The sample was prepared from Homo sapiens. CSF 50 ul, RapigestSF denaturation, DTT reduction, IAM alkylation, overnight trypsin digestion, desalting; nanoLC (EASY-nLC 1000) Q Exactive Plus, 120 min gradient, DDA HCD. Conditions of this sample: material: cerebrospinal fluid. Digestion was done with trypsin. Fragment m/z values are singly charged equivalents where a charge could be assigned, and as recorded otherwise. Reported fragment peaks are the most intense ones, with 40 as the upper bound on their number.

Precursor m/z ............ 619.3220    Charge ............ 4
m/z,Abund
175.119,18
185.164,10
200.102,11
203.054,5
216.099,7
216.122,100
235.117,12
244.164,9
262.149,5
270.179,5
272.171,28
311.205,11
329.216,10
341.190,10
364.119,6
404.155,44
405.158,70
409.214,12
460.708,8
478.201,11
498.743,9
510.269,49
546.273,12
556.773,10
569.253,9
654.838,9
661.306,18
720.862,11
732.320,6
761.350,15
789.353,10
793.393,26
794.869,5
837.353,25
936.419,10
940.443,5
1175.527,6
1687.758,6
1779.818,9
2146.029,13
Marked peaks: 311.205 b3-H2O, 329.216 b3, 341.190 y2, 761.350 y6, 1779.818 y15, 2146.029 y19
Proposed peptide: SKLPGIVAEGRDDLYVSDAFH(cam)K
Chance of being right: 0.35
Measured neutral mass: 2473.259 Da